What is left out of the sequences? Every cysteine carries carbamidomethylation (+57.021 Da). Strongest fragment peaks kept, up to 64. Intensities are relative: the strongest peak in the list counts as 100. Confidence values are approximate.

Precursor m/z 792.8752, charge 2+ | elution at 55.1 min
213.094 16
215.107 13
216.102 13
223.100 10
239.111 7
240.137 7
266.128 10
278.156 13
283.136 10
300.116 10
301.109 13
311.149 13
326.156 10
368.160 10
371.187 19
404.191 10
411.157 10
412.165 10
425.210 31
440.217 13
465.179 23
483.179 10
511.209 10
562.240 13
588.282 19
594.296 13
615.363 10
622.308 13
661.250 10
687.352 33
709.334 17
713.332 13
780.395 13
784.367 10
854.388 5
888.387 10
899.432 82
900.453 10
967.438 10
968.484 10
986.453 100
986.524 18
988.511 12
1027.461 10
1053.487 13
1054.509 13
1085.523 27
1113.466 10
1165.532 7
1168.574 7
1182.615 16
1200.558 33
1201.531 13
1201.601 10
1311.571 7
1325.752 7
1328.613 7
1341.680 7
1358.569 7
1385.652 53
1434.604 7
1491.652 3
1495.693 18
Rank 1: AQGQDVSPDVYFMK (confidence 99%)
Mods: none
Molecular formula: C70H105N17O23S
Monoisotopic mass: 1583.7290 Da
Mass error: +4.3 ppm
Matched intensity: 45%
Backbone bonds with an ion: 9 of 13
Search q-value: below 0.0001
Precursor neutral mass: 1583.736 Da
Order not fixed by the main ion series: A1-Q2, P8-D9, Y11-F12, M13-K14
Labelled peaks: 239.111 -> b3-H2O; 278.156 -> y2; 300.116 -> SPD internal; 368.160 -> b4-NH3; 483.179 -> b5-NH3; 588.282 -> y4; 687.352 -> y5; 784.367 -> precursor-NH3++; 899.432 -> y7; 986.453 -> y8; 1085.523 -> y9; 1200.558 -> y10; 1311.571 -> y11-NH3; 1328.613 -> y11; 1385.652 -> y12; 1495.693 -> y13-H2O

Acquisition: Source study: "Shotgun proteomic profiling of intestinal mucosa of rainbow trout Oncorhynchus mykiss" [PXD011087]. Source organism: Oncorhynchus mykiss. The proteins underwent trypsin digestion. Mass spectrometer used: TripleTOF 5600.